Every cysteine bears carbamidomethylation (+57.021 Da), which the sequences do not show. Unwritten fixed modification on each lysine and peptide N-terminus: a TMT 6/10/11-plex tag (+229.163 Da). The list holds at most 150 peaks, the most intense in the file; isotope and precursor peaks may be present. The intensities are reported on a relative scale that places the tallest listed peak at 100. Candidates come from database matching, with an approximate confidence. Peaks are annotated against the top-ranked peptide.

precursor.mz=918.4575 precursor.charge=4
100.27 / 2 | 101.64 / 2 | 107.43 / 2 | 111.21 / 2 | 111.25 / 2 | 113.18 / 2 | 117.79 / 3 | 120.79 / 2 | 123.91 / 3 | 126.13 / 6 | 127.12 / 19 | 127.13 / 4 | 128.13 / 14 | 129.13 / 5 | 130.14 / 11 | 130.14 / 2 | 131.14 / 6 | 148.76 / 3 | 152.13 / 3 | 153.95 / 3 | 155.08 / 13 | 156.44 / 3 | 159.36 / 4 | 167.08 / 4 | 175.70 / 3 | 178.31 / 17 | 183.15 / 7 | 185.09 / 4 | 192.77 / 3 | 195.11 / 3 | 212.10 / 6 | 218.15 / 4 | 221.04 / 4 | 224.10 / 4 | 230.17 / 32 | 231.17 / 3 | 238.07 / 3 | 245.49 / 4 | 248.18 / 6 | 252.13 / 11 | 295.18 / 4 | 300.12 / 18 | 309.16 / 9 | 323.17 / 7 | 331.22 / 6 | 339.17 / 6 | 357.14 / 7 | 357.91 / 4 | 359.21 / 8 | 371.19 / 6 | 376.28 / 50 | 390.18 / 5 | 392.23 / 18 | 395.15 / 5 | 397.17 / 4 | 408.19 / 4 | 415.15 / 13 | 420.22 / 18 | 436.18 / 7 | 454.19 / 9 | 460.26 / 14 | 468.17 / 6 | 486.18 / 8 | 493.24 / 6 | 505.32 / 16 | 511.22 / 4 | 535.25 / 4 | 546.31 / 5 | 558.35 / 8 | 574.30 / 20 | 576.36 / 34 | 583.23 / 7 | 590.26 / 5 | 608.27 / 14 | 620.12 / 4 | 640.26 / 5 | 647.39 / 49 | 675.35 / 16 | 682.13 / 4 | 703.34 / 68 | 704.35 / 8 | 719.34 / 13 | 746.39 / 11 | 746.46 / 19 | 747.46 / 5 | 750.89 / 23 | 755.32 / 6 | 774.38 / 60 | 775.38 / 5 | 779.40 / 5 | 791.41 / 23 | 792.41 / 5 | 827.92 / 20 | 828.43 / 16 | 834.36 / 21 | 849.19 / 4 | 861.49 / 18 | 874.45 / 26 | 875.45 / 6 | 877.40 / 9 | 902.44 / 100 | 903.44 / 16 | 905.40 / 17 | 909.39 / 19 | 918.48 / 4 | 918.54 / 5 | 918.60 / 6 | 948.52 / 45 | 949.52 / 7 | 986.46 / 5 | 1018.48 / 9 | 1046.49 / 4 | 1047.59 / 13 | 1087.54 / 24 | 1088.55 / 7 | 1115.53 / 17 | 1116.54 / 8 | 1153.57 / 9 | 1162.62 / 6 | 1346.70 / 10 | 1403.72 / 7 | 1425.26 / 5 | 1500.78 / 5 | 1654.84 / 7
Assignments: 126.13 is reporter ion, 127.12 is reporter ion, 127.13 is reporter ion, 128.13 is reporter ion, 129.13 is reporter ion, 130.14 is reporter ion, 130.14 is reporter ion, 131.14 is reporter ion, 155.08 is internal PG, 167.08 is internal PS-H2O, 185.09 is internal PS, 195.11 is internal PP, 212.10 is internal GPG, 230.17 is intact tag, 231.17 is intact tag isotope, 252.13 is internal PPG, 300.12 is internal PSD, 309.16 is internal PGPG, 323.17 is internal QPP, 331.22 is a1, 339.17 is internal PGPS, 357.14 is internal GPSD, 359.21 is b1, 371.19 is internal VAAE, 376.28 is y1, 415.15 is internal PSDD, 420.22 is internal PPGPA, 454.19 is internal PGPSD, 460.26 is b2, 486.18 is internal PSDDA, 493.24 is internal PGPGPS, 505.32 is y2, 546.31 is a3, 558.35 is y3-H2O, 574.30 is b3, 576.36 is y3, 583.23 is internal PAPSDD, 647.39 is y4, 675.35 is a4, 703.34 is b4, 704.35 is b4 isotope, 746.39 is a5, 746.46 is y5, 747.46 is y5 isotope, 750.89 is y13++, 774.38 is b5, 775.38 is b5 isotope, 779.40 is y14++, 827.92 is y15++, 828.43 is y15++ isotope, 861.49 is y6, 874.45 is a6, 875.45 is a6 isotope, 902.44 is b6, 903.44 is b6 isotope, 948.52 is y7, 949.52 is y7 isotope, 1047.59 is y8, 1153.57 is b9, 1162.62 is y9, 1346.70 is y11, 1403.72 is y12, 1500.78 is y13, 1654.84 is y15
Candidate peptides:
  ETNEAQPPGPAPSDDAPLPGPGPSDVSDVAAEK | 99%
Modifications: only the fixed ones; Molecular formula: C152[13C]8H250N38[15N]2O58; Theoretical neutral mass: 3669.8052 Da; Error: -1.2 ppm; Backbone bonds with an ion: 21 of 32; From protein: Monocarboxylate transporter 10 (Slc16a10, Q3U9N9); Taxon: Mus musculus; Order not fixed by the main ion series: P7-G9, P10-L18, P23-S24

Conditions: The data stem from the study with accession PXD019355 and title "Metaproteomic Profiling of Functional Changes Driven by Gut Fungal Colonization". Biological source: Mus musculus. The sample: material: jejunal tissue. Digested with trypsin. Recorded with HCD fragmentation (instrument: Orbitrap Fusion Lumos).